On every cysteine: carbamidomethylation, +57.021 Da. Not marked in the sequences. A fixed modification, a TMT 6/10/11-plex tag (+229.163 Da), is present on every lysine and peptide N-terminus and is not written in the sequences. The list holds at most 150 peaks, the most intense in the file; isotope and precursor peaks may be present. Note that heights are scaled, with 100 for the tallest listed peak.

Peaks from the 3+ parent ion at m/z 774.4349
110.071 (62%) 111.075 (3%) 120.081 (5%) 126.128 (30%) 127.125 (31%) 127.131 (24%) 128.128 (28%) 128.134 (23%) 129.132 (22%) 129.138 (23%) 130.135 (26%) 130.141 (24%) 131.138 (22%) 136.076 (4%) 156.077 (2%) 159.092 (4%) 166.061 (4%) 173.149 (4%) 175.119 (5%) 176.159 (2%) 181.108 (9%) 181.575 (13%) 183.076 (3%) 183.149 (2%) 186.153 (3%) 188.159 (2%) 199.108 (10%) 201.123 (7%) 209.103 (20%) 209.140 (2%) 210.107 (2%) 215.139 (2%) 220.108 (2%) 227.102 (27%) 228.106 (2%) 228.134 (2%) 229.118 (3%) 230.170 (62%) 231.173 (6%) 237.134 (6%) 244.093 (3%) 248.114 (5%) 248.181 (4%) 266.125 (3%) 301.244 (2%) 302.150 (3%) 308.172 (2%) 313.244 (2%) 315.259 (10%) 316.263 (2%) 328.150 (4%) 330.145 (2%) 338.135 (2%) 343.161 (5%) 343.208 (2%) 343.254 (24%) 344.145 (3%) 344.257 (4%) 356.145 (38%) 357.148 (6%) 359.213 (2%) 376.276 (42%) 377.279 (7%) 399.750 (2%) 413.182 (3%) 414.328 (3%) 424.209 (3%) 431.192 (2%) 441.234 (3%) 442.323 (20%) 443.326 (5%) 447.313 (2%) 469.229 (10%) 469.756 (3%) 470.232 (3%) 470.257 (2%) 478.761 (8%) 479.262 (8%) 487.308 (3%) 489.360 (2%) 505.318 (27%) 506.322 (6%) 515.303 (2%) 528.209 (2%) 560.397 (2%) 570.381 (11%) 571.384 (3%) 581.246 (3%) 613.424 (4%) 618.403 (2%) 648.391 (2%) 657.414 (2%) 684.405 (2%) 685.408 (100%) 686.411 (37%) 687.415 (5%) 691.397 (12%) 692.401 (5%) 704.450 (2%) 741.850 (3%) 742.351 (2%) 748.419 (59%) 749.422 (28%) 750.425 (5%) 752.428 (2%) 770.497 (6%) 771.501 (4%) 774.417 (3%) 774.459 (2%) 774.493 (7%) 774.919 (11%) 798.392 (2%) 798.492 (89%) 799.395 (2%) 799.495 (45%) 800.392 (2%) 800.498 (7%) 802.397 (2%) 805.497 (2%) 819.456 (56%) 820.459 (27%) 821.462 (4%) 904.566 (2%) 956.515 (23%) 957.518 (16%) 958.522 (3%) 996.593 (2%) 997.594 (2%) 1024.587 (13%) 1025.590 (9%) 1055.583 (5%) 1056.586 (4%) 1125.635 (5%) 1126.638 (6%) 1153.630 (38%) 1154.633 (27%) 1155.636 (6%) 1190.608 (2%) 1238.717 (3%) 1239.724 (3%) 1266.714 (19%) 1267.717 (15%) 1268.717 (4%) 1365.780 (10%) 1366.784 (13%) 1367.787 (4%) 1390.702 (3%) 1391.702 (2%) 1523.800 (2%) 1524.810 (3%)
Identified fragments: 110.071: imm H; 111.075: imm H M+1; 126.128: reporter ion; 127.125: reporter ion; 127.131: reporter ion; 128.128: reporter ion; 128.134: reporter ion; 129.132: reporter ion; 129.138: reporter ion; 130.135: reporter ion; 130.141: reporter ion; 131.138: reporter ion; 159.092: imm W; 181.108: int HA-CO; 199.108: int PE-CO; 201.123: int DL-CO; 209.103: int HA; 209.140: int VH-CO; 210.107: int HA M+1; 227.102: int PE; 228.106: int PE M+1; 228.134: int VQ; 229.118: int DL; 230.170: tag ion; 231.173: tag ion M+1; 237.134: int VH; 244.093: int QD; 266.125: int HAG; 308.172: int VHA; 315.259: a_1+; 316.263: a_1+ M+1; 338.135: int PEE-H2O; 343.161: int VQD; 343.254: b_1+; 344.257: b_1+ M+1; 356.145: int PEE; 357.148: int PEE M+1; 376.276: y_1+; 377.279: y_1+ M+1; 414.328: a_2+; 442.323: b_2+; 443.326: b_2+ M+1; 469.229: int LPEE; 469.756: y_6-H2O++; 470.232: int LPEE M+1; 470.257: y_6-H2O++ M+1; 478.761: y_6++; 479.262: int ELVH; 487.308: y_2-H2O+; 505.318: y_2+; 506.322: y_2+ M+1; 570.381: b_3+; 571.384: b_3+ M+1; 657.414: a_4+; 685.408: b_4+; 686.411: b_4+ M+1; 687.415: b_4+ M+2; 691.397: y_3+; 692.401: y_3+ M+1; 748.419: y_4+; 749.422: y_4+ M+1; 750.425: y_4+ M+2; 770.497: a_5+; 771.501: a_5+ M+1; 798.492: b_5+; 799.495: b_5+ M+1; 800.498: b_5+ M+2; 819.456: y_5+; 820.459: y_5+ M+1; 821.462: y_5+ M+2; 956.515: y_6+; 957.518: y_6+ M+1; 958.522: y_6+ M+2; 996.593: a_7+; 997.594: a_7+ M+1; 1024.587: b_7+; 1025.590: b_7+ M+1; 1055.583: y_7+; 1056.586: y_7+ M+1; 1125.635: a_8+; 1126.638: a_8+ M+1; 1153.630: b_8+; 1154.633: b_8+ M+1; 1155.636: b_8+ M+2; 1238.717: a_9+; 1239.724: a_9+ M+1; 1266.714: b_9+; 1267.717: b_9+ M+1; 1268.717: b_9+ M+2; 1365.780: b_10+; 1366.784: b_10+ M+1; 1367.787: b_10+ M+2; 1523.800: y_11+; 1524.810: y_11+ M+1
Hits: {"LVQDLPEELVHAGWEK": "confident, 99%"}
Modified residues: only the fixed ones
Molecular formula: C101[13C]8H171N23[15N]2O30
Monoisotopic mass: 2320.2833 Da
Matched intensity: 90%

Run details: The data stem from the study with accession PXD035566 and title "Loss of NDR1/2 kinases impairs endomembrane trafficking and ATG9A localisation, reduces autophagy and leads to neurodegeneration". Sample source (organism): Mus musculus. Sample details: strain: C57BL/6J background; material: hippocampus; time: postnatal day 20; extract: total proteome (phospho-enrichment flow-through), high-pH reversed-phase fraction; tmt mix: 5 control and 5 Ndr1/2 double knockout hippocampi; fraction: high-pH fraction 4. The proteins underwent trypsin digestion. Precursors were fragmented using HCD; instrument: Orbitrap Eclipse.